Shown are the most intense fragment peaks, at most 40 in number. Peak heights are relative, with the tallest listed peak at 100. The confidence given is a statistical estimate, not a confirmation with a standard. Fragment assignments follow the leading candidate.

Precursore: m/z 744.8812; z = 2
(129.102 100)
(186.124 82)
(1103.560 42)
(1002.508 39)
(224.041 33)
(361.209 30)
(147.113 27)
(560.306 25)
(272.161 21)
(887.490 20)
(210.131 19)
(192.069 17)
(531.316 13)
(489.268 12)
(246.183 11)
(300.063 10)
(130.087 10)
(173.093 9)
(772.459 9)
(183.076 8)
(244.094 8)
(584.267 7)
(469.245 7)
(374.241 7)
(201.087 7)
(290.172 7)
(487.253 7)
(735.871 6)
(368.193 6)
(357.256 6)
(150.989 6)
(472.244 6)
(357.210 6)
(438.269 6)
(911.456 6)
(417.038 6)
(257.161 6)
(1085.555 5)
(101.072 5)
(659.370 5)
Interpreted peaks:
  147.11 y1 +K
  246.18 y2 +V
  374.24 y3 +Q
  489.27 y4 +D
  560.31 y5 +A
  659.37 y6 +V
  772.46 y7 +L
  887.49 y8 +D
  1002.51 y9 +N(deam)
  1103.56 y10 +T
  201.09 b2 +EA
  487.25 b5 +GKT
  129.10 y1-H2O
  130.09 y1-NH3
  357.21 y3-NH3
  472.24 y4-NH3
  1085.56 y10-H2O
  183.08 b2-H2O
  368.19 b4-H2O
  469.25 b5-H2O
  584.27 b6-H2O
  911.46 b9-H2O
  173.09 a2
  735.87 prec-H2O++
  186.12 GK internal
  244.09 DQ internal
  257.16 AGK internal
  101.07 immonium Q
Best candidate: EAGKTN(deam)DLVADQVK [99%]
Molecular formula: C62H105N17O25
Mass error: +0.7 ppm
Explained intensity: 74%
Precursor neutral mass: 1487.748 Da
Order not fixed by the main ion series: E1-A2, G3-K4

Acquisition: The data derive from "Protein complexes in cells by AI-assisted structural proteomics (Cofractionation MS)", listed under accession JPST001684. Sample species: Bacillus subtilis subsp. subtilis str. 168. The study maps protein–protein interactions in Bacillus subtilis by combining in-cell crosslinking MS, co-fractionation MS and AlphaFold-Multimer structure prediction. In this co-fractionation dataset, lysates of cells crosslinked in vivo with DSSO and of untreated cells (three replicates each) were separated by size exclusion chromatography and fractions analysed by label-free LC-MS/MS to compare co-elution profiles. Sample conditions: strain: 168. Protein digestion was performed with trypsin. Note that the instrument was Q Exactive.